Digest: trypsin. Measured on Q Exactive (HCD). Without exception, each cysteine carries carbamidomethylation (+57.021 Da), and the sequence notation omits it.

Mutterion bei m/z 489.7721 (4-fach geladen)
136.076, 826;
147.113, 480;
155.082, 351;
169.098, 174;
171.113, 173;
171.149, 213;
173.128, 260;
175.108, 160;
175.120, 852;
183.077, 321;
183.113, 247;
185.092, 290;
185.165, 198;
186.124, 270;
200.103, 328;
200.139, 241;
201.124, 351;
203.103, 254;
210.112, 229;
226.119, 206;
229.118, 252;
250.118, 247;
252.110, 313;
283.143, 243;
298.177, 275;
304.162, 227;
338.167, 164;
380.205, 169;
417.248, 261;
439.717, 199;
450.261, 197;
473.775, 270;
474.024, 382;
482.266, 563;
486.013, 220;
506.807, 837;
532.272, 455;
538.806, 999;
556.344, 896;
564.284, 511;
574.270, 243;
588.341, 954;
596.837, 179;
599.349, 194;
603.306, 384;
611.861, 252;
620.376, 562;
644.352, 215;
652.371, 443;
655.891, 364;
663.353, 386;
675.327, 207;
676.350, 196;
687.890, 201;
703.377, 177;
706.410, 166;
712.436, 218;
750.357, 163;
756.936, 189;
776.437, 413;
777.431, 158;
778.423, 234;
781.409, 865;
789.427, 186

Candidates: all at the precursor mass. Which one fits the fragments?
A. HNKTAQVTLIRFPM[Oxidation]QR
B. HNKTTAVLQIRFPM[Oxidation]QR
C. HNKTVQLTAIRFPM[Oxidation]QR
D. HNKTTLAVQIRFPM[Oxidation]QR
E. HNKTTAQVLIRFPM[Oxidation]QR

It's E: HNKTTAQVLIRFPM[Oxidation]QR. Ion matches (b and y): 5 for A, 6 for B, 4 for C, 5 for D and 8 for E.

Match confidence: 0.99
Annotation: 538.806 y8(2+); 588.341 y9(2+); 556.344 y9-CH4SO(2+); 175.120 y1; 506.807 y8-CH4SO(2+); 482.266 y7(2+); 620.376 y10-CH4SO(2+); 652.371 y10(2+); 474.024 p-CH4SO(4+) M+1; 655.891 y11-CH4SO(2+); 252.110 b2; 473.775 p-CH4SO(4+); 283.143 b5-NH3(2+); 687.890 y11(2+); 380.205 b3